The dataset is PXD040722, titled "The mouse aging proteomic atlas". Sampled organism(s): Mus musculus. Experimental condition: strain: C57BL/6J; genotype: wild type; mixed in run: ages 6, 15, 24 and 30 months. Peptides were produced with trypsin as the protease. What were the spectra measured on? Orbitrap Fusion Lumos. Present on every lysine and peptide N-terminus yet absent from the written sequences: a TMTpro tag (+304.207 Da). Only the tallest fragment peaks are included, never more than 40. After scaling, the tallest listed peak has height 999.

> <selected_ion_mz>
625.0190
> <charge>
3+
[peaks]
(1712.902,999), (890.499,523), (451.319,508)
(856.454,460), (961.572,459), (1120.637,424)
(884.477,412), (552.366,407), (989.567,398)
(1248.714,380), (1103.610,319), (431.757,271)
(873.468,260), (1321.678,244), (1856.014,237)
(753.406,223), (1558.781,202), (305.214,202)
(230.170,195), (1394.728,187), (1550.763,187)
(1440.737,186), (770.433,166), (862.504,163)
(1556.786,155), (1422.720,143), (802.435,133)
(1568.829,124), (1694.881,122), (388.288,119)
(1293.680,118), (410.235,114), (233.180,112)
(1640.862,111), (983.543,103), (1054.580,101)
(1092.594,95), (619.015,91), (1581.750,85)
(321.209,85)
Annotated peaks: 451.32 = y1 | 552.37 = y2 | 770.43 = y3 | 884.48 = y4 | 983.54 = y5 | 1054.58 = y6 | 410.24 = b4++ | 890.50 = b5 | 989.57 = b6 | 1103.61 = b7 | 1321.68 = b8 | 1422.72 = b9 | 753.41 = y3-NH3 | 1394.73 = y9-H2O | 802.44 = b4-NH3 | 873.47 = b5-NH3 | 862.50 = a5 | 961.57 = a6 | 1293.68 = a8 | 619.02 = precursor-H2O+++ | 305.21 = cleaved tag
Putative peptide: RETQAVNW[Dioxidation]TK 0.90
PTMs: dioxidation on W8
Molecular formula: C69[13C]14H135N19[15N]4O25
Calculated mass: 1872.0351 Da
Error: +0.1 ppm
Bond coverage: 6 of 9
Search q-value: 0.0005
Precursor neutral mass: 1872.035 Da
Order taken from the database: R1-Q4